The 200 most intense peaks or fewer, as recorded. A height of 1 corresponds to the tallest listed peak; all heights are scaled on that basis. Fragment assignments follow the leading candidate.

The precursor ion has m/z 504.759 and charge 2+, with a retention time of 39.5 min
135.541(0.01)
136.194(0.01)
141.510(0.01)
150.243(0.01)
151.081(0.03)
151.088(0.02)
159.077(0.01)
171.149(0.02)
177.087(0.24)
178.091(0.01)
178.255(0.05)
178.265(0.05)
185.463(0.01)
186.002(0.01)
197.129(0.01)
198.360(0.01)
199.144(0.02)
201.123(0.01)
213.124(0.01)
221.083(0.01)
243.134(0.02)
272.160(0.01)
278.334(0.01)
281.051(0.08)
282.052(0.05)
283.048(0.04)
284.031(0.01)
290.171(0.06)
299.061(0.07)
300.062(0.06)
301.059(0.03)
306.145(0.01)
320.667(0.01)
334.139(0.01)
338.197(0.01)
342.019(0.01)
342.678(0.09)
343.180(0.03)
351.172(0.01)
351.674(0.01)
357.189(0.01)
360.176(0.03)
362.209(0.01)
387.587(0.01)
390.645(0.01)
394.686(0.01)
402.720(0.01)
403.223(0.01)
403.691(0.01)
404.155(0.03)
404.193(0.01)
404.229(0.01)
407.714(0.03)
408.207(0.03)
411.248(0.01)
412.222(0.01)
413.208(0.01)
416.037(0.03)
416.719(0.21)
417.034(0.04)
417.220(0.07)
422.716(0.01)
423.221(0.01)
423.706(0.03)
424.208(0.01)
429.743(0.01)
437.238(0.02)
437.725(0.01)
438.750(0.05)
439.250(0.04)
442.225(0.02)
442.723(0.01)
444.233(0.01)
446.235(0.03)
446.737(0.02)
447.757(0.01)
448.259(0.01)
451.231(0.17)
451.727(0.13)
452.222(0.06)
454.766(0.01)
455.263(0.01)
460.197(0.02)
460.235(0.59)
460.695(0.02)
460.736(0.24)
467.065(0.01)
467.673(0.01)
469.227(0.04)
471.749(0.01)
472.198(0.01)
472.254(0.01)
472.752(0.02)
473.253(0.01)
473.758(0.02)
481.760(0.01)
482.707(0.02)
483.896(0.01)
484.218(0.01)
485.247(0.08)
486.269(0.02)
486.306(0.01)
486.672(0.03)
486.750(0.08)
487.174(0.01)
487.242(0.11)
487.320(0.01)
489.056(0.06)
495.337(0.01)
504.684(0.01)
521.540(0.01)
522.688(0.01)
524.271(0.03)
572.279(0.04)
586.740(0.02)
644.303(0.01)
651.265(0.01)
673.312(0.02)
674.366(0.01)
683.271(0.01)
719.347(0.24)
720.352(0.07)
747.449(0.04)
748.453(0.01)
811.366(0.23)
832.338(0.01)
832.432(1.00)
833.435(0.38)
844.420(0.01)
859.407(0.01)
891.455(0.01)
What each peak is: y2 +SA at 177.087 | y3 +I at 290.171 | y4 +F at 437.238 | y5 +S at 524.271 | b3 +REA at 357.189 | b4 +Q at 485.247 | b5 +S at 572.279 | b6 +F at 719.347 | b6^2 at 360.176 | b7 +I at 832.432 | b7^2 at 416.719 | b8^2 +S at 460.235 | y2-H2O at 159.077 | y3-H2O at 272.160 | b6-H2O^2 at 351.172 | b7-H2O^2 at 407.714 | b7-NH3^2 at 408.207 | b8-H2O^2 at 451.231 | internal-IS at 201.123 | y2 iso1 at 178.091 | b7^2 iso1 at 417.220 | b8^2 iso1 at 460.736 | b6 iso1 at 720.352 | b7 iso1 at 833.435
Top hit: REAQSFISA (confidence 99%)
Monoisotopic mass: 1007.5036 Da; From protein: Splicing regulatory glutamine/lysine-rich protein 1 (SREK1, Q8WXA9); Organism: Homo sapiens; Measured neutral mass: 1007.503 Da; Order not fixed by the main ion series: R1-A3

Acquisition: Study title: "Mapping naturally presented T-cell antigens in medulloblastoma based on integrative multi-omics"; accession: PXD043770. The sample derives from Homo sapiens. Experimental condition: material: brain tumor tissue; clinical group: medulloblastoma; extract: HLA class I immunoprecipitation (W6/32). Sample preparation did not include digestion with a protease. Recorded with CID fragmentation (instrument: Orbitrap Fusion Lumos).